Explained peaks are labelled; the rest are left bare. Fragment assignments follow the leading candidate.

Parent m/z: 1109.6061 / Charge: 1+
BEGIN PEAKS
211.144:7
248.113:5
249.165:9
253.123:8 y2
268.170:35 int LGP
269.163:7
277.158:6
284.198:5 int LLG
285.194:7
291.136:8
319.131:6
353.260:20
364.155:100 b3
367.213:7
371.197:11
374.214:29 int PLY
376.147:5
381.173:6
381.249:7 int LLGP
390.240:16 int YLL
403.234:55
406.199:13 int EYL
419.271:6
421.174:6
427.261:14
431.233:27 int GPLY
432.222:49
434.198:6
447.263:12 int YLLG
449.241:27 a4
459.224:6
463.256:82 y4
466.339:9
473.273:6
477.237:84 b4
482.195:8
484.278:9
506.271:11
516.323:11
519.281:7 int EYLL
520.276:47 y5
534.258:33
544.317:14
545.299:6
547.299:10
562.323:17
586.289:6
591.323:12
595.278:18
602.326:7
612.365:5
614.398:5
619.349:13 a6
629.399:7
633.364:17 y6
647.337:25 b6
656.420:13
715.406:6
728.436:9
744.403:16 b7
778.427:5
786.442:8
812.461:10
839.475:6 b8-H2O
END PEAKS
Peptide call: AEYLLGPLYA
Est. probability: 99%
Modifications: none
Elemental formula: C54H80N10O15
Backbone bonds with an ion: 6 of 9
Source protein: Serine/threonine-protein kinase ATR (ATR, Q13535)
Species: Homo sapiens
Neutral mass: 1108.599 Da
Order not shown by the fragments: A1-Y3, Y9-A10

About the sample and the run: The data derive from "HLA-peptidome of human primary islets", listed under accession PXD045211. Species: Homo sapiens. Conditions of this sample: material: pancreatic islets; clinical group: non-diabetic donor; treatment: none (untreated); extract: HLA class I-bound peptides (W6/32 immunoprecipitation). Protease treatment was omitted before the peptides were measured. The data come from timsTOF SCP.